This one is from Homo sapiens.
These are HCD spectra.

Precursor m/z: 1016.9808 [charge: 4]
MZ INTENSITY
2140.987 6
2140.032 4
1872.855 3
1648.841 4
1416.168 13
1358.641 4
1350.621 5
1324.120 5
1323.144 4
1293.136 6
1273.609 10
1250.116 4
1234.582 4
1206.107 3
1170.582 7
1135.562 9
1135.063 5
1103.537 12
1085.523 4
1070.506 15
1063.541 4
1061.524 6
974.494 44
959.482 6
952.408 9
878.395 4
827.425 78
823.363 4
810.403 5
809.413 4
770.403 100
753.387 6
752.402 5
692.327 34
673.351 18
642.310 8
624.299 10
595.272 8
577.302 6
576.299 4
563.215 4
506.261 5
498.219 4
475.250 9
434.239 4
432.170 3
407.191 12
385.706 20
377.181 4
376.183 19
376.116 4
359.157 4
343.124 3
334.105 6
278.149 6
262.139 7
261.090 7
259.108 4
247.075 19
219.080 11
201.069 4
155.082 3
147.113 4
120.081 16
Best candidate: MDSSAAFLQGLWQHYHPGLPPPDVADMEFGPPTVNDK - 99%
Calculated monoisotopic mass: 4063.8873 Da
Backbone bonds with an ion: 20 of 36
From protein: Multiple inositol polyphosphate phosphatase 1 (MINPP1, Q9UNW1)
Protein positions: 188-224
Precursor neutral mass: 4063.894 Da
Labelled peaks:
- Imm-F, 120.081
- y1, 147.113
- internal PG, 155.082
- a2, 219.080
- b2, 247.075
- internal ME, 261.090
- y2, 262.139
- b3, 334.105
- y3-NH3, 359.157
- internal DME, 376.116
- y3, 376.183
- internal SAAF, 377.181
- y7++, 385.706
- internal PPPD, 407.191
- y4, 475.250
- internal PDVAD, 498.219
- internal PPPDV, 506.261
- b6, 563.215
- y5, 576.299
- internal PPPDVA, 577.302
- internal PPDVAD, 595.272
- internal PPTVND, 624.299
- y6, 673.351
- y7, 770.403
- y8-H2O, 809.413
- y8-NH3, 810.403
- b8, 823.363
- y8, 827.425
- y9, 974.494
- b19++, 1070.506
- y10-H2O, 1085.523
- y10, 1103.537
- y11, 1234.582
- b23++, 1273.609
- b24++, 1323.144
- b25++, 1358.641
- b26++, 1416.168
- b16, 1872.855